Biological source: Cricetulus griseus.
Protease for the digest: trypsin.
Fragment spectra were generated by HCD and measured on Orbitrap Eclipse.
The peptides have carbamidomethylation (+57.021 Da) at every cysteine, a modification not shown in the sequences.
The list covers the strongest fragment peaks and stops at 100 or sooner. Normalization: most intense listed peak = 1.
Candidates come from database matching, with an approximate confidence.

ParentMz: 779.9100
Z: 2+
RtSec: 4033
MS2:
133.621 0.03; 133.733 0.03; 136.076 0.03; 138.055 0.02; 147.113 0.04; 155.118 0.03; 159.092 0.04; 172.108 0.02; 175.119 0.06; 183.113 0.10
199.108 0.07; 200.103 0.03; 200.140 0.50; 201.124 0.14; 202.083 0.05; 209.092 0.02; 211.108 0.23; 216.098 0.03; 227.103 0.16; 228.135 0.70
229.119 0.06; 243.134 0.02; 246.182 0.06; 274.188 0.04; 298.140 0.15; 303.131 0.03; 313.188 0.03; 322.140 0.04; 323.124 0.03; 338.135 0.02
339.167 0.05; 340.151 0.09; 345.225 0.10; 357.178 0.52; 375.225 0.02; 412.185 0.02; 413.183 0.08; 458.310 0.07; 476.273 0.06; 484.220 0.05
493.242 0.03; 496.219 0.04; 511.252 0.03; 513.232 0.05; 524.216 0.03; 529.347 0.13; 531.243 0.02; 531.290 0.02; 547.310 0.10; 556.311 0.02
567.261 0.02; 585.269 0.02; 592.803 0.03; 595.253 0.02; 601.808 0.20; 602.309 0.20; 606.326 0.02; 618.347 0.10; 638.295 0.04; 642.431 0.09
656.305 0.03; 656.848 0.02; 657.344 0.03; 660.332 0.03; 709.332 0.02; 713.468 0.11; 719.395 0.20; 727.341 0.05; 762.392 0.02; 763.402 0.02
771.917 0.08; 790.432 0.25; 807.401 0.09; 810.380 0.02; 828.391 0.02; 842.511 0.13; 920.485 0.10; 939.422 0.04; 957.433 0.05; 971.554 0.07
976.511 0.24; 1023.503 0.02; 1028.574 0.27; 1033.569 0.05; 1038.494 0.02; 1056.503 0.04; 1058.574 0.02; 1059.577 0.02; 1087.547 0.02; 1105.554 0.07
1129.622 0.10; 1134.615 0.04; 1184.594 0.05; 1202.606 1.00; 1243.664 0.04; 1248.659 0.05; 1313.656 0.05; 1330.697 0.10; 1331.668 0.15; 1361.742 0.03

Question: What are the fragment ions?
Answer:
- y1, 175.12
- a2, 201.12
- b2-H2O, 211.11
- b2, 229.12
- y2, 274.19
- b3-H2O, 298.14
- int(SNT), 303.13
- y3, 345.23
- b4-H2O, 412.19
- y4, 458.31
- b5-H2O, 513.23
- y5, 529.35
- b5, 531.24
- y11-H2O^2, 556.31
- y6, 642.43
- y13-H2O^2, 656.85
- y13-NH3^2, 657.34
- y7, 713.47
- y8, 842.51
- y9, 971.55
- y10, 1028.57
- y11, 1129.62
- y12, 1243.66
- y13, 1330.70

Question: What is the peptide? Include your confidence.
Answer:
* EVSNTGEEALALAVR | 99%
Likely interfering peptide: NLEPEWATAATEVK (2+, m/z 779.89): y1 147.11, b2 228.14, y2 246.18, b3 357.18, y3 375.23, y4 476.27, y5 547.31, y6 618.35, y7 719.40, y8 790.43, y9 976.51, y10 1105.55, y11 1202.61